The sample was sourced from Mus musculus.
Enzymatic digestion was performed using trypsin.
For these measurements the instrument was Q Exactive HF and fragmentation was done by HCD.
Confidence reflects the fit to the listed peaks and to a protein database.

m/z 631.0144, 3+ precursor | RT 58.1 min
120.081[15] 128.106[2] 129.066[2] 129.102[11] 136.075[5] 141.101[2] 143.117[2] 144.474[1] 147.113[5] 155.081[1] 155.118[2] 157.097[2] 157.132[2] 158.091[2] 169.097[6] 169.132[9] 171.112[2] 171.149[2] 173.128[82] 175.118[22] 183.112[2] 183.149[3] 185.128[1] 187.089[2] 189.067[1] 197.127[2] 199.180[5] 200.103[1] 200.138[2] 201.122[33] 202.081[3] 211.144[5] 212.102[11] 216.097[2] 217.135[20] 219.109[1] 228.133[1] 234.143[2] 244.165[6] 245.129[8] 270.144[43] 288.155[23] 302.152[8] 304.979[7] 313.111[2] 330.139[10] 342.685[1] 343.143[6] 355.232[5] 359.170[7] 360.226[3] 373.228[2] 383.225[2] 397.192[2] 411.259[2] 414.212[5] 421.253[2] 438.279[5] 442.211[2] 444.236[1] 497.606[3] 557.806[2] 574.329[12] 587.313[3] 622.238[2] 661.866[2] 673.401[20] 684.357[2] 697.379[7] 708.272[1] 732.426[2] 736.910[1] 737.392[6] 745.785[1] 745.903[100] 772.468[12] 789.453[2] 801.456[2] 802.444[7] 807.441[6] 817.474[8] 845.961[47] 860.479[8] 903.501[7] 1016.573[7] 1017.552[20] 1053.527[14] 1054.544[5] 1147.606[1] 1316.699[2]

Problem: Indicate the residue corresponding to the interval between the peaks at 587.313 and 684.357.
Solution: Gap 97.044: proline (P), residue mass 97.053.

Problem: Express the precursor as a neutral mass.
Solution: It is 1890.021 Da, since (m/z − 1.00728) × 3 gives that value.

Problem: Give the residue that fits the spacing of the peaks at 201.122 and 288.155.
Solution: That is a gap of 87.033, so it matches serine (S) (residue mass 87.032).

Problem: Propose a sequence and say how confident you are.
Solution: SLSLPALRPSGAGPPVSER (near certain, 99%)

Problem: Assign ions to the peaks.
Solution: {"y1": 175.118, "y5": 587.313, "y6": 684.357, "y6++": 342.685, "y11": 1053.527, "y13++": 661.866, "y14++": 697.379, "y15++": 745.903, "y16++": 802.444, "y17++": 845.961, "b2": 201.122, "b3": 288.155, "y1-NH3": 158.091, "y15-NH3++": 737.392, "b2-H2O": 183.112, "b3-H2O": 270.144, "b4-H2O": 383.225, "a2": 173.128, "internal GA": 129.066, "internal PA-CO": 141.101, "internal GP": 155.081, "internal AL-CO": 157.132, "internal PA": 169.097, "internal PV-CO": 169.132, "internal LP-CO": 183.149, "internal AL": 185.128, "internal PV": 197.127, "internal LP": 211.144, "internal SGA": 216.097, "internal LSLP": 411.259, "internal PALR": 438.279}
Likely interfering peptide: FPNMVVAQVTR (2+), giving b2 245.129, b3 359.170, y5 574.329, y6 673.401, y7 772.468, y8 903.501, y9 1017.552